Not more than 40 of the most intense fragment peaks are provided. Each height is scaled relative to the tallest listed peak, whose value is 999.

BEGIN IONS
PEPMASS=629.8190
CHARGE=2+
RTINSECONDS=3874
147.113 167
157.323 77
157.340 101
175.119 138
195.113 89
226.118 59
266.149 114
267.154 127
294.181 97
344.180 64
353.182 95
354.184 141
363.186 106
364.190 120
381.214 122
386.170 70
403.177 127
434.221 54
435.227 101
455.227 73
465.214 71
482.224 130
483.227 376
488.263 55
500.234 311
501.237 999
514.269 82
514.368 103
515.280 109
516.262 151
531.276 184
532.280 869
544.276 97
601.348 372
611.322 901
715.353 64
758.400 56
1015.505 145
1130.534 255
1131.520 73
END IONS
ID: KDGAETLYSFK
Match confidence: confident
Elemental formula: C57H87N13O19
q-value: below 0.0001
Residues the ladder does not order: G3-E5, T6-L7
Peaks accounted for: 147.113: y1; 226.118: b2-H2O; 294.181: y2; 344.180: int. ETL; 364.190: y3-NH3; 381.214: y3; 435.227: y7-H2O++; 483.227: b9++; 501.237: b5; 544.276: y4; 715.353: b7; 758.400: y6; 1015.505: y9; 1130.534: y10

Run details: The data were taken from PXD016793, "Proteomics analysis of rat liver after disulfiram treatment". Sample from Rattus norvegicus. Sample conditions: strain: Sprague-Dawley; material: liver; treatment: disulfiram; dose: 100 mg/kg body weight; medium: standard diet; time: 12 weeks. Protease used: trypsin. Instrument used: Q Exactive. Fragmentation used: HCD.